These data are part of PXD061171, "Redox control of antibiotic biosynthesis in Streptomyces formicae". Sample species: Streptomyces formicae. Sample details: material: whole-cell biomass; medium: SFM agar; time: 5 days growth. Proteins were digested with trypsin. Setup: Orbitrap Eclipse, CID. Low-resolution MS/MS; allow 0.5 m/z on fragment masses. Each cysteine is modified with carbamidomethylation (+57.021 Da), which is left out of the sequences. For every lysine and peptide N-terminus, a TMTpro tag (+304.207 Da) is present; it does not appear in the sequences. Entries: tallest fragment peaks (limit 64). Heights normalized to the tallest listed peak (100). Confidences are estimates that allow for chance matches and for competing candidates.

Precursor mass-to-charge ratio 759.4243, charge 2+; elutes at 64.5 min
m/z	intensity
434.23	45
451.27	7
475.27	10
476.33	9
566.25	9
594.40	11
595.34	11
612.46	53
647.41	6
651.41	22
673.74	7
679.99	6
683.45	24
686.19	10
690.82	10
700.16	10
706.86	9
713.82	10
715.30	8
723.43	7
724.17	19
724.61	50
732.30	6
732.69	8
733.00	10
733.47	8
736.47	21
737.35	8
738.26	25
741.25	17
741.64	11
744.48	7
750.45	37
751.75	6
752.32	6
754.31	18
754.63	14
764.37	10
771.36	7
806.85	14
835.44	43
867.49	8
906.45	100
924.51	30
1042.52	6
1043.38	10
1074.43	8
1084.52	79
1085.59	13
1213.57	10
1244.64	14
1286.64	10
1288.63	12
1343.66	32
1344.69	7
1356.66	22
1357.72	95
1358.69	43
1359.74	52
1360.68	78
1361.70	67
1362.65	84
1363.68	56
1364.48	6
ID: ECGIAAPAGLVR
Confidence in the match: near certain
Next best: -
Chemical formula: C59[13C]7H113N17[15N]2O19S
Theoretical neutral mass: 1516.8356 Da
Matched intensity: 41%
From protein: Tetratricopeptide repeat domain-containing protein (KY5_5346, A0A291QFV3)
Residues: 337-348
Neutral mass: 1516.834 Da
Order taken from the database: P7-A8, G9-L10
Ions assigned: 612.46 -> y6 | 683.45 -> y7 | 754.31 -> y8 | 867.49 -> y9 | 924.51 -> y10 | 1084.52 -> y11 | 434.23 -> b1 | 594.40 -> b2 | 651.41 -> b3 | 764.37 -> b4 | 835.44 -> b5 | 906.45 -> b6 | 1074.43 -> b8 | 1244.64 -> b10 | 1343.66 -> b11 | 595.34 -> y6-NH3 | 566.25 -> a2 | 736.47 -> a4 or y8-H2O | 750.45 -> p-H2O++ | 1085.59 -> y11 iso1 | 1344.69 -> b11 iso1